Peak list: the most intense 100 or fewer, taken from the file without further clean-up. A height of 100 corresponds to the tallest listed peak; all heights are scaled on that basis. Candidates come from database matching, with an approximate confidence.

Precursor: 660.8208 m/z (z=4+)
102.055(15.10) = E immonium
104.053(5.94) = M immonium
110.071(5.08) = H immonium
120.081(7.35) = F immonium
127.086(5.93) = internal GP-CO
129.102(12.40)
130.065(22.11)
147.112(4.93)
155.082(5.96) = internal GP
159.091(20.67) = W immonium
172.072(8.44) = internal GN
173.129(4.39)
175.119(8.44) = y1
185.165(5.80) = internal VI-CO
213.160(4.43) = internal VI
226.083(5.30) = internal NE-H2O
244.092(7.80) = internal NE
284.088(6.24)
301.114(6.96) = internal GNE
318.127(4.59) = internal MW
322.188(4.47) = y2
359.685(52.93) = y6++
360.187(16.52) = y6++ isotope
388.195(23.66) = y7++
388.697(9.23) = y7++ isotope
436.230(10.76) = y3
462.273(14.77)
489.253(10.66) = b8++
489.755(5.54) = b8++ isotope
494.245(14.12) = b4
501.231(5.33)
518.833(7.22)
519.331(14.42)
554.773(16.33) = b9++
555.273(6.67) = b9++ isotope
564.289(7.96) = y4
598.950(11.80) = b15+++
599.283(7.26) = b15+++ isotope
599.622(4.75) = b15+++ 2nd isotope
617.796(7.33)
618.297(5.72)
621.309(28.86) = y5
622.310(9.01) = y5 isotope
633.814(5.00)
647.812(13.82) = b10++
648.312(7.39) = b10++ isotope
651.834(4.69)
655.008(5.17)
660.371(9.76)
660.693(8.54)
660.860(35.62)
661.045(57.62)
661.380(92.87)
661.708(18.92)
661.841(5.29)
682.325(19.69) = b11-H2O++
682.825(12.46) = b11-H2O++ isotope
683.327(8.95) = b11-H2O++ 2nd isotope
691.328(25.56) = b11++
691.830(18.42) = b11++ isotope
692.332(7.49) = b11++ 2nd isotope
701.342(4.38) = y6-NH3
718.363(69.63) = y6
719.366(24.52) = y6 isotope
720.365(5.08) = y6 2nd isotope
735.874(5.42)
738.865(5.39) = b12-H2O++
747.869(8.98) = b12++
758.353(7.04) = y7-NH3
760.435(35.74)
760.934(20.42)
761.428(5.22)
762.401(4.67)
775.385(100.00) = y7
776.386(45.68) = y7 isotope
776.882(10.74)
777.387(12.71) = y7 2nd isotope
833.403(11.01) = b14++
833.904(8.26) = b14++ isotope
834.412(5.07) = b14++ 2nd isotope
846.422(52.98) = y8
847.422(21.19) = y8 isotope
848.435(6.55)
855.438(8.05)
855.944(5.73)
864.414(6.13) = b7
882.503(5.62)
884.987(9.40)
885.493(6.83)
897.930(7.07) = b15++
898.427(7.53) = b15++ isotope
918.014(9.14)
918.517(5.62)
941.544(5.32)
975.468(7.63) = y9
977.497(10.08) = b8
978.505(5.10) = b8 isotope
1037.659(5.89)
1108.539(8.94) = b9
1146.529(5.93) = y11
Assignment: NKNHPC[+71.0371]VIMWSLGNEAGPGQNFR
Probability: 70%

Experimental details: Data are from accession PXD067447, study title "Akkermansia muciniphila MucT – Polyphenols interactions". In terms of species, the sample is from Akkermansia muciniphila ATCC BAA-835. Experimental condition: strain: MucT (ATCC BAA-835); material: cells; medium: basal medium; treatment: vehicle control; time: 21 h. enzyme=trypsin. Instrument and fragmentation method: Orbitrap Exploris 480, HCD.